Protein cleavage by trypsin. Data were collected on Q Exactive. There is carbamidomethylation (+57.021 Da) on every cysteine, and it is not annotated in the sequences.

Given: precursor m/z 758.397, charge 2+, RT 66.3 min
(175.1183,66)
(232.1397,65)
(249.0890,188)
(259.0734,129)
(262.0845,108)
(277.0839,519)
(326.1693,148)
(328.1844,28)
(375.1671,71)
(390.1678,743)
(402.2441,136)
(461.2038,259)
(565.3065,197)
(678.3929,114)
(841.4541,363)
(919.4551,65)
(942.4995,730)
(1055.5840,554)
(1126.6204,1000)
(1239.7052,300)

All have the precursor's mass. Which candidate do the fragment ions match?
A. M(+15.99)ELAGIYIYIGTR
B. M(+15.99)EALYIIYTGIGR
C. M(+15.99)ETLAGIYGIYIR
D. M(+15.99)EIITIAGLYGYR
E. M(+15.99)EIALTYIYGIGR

E

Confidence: very strong, 99%
Fragment matches:
y10 1126.62
b3 390.17
y8 942.50
y9 1055.58
b2 277.08
y7 841.45
y11 1239.71
b4 461.20
y5 565.31
a2 249.09
b3-64 326.17
y4 402.24
b2-18 259.07
y6 678.39
y1 175.12
y2 232.14